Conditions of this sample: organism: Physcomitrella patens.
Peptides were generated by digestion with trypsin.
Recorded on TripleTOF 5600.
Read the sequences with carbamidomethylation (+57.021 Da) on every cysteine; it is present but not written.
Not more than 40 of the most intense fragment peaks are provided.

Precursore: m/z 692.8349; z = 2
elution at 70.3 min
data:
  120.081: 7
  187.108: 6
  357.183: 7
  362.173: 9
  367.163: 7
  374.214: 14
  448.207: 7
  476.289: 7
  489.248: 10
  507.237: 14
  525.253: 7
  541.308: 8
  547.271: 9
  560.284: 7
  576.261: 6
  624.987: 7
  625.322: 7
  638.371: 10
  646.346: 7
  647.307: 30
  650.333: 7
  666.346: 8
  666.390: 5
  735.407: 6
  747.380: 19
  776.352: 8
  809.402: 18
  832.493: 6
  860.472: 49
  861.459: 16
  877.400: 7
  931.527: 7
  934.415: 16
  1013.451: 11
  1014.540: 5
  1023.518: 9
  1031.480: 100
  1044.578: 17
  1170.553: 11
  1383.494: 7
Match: DVFDVYVVGDEK (0.99)
Chemical formula: C63H93N13O22 | Theoretical neutral mass: 1383.6558 Da | Bond coverage: 6 of 11 | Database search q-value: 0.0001 | Order taken from the database: D1-V2, D4-V5, G9-K12
Matched peaks: 809.402: y7 | 1170.553: y10 | 362.173: b3 | 547.271: y5 | 1023.518: y9 | 120.081: F immonium | 448.207: y4 | 646.346: y6 | 187.108: a2 | 576.261: b5